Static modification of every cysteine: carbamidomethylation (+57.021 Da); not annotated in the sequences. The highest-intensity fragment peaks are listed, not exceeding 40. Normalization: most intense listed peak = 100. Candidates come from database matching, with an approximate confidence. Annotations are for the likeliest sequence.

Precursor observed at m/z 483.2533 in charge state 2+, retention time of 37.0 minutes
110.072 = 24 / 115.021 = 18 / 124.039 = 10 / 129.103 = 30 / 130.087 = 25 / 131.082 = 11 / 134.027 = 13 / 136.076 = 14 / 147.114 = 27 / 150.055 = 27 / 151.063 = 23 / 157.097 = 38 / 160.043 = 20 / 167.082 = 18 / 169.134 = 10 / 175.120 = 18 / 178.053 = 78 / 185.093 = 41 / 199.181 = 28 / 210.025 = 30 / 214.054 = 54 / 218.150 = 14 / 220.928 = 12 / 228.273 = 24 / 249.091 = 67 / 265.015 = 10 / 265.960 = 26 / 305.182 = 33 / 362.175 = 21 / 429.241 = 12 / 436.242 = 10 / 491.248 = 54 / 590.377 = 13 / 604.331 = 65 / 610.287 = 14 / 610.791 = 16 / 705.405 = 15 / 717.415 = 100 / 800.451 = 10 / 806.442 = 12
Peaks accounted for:
ion	m/z
y1 +K	147.114
y2 +A	218.150
y3 +S	305.182
y5 +GE	491.248
y6 +L	604.331
y7 +L	717.415
b2 +TM(+15.99)	249.091
b3 +L	362.175
y1-18	129.103
y1-17	130.087
y8-64	800.451
b2-64	185.093
Top hit: TM(+15.99)LLGESAK
Match confidence: high
Modified residues: oxidation on M2; Mass error: +2.2 ppm; Bonds covered: 6 of 8; Measured neutral mass: 964.492 Da; Order not shown by the fragments: T1-M2, G5-E6

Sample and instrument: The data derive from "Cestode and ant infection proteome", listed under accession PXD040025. The sample is from Temnothorax nylanderi. Digest: trypsin. Instrument and fragmentation method: Q Exactive HF, HCD.